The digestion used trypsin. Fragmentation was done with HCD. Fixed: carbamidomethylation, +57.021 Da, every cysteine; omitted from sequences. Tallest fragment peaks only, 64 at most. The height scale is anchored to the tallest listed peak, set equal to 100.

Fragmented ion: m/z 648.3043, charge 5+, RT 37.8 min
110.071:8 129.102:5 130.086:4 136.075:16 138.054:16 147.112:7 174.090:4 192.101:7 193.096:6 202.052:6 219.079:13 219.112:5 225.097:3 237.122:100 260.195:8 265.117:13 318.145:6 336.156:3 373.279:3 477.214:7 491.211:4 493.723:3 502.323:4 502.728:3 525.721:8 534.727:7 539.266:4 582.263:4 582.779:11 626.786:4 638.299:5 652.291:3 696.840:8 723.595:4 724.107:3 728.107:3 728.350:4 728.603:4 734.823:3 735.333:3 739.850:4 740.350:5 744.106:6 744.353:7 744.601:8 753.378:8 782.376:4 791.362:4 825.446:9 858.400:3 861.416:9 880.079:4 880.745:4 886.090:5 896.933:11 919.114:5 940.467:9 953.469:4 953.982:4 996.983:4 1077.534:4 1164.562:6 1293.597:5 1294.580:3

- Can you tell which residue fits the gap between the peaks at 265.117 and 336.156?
  The spacing of 71.039 matches alanine (A), whose residue mass is 71.037.

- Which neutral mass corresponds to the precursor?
  The m/z less the proton mass (1.00728), all multiplied by 5, is 3236.485 Da.

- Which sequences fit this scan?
  TYAM(+15.99)VSSHSAGHSLASELVESHDGHEEIIK (0.99)

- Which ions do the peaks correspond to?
  y1 (147.112), y2 (260.195), y3 (373.279), y4 (502.323), y7 (825.446), y8 (940.467), y9 (1077.534), y9^2+ (539.266), y10 (1164.562), y10^2+ (582.779), y11 (1293.597), y12^2+ (696.840), y13^2+ (753.378), y15^2+ (861.416), y16^2+ (896.933), y17^2+ (953.469), y18^2+ (996.983), y22^3+ (782.376), y25^3+ (886.090), y26^3+ (919.114), b2 (265.117), b3 (336.156), b5 (582.263), y1-H2O (129.102), y1-NH3 (130.086), y11-H2O^2+ (638.299), b3-H2O (318.145), a2 (237.122), int AM(+15.99) (219.079), int SH (225.097), immonium H (110.071), immonium Y (136.075)

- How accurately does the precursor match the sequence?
  Theoretical m/z 648.3082; mass error -6.0 ppm.

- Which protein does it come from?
  Tuftelin (TUFT1, Q9NNX1), residues 50 to 79.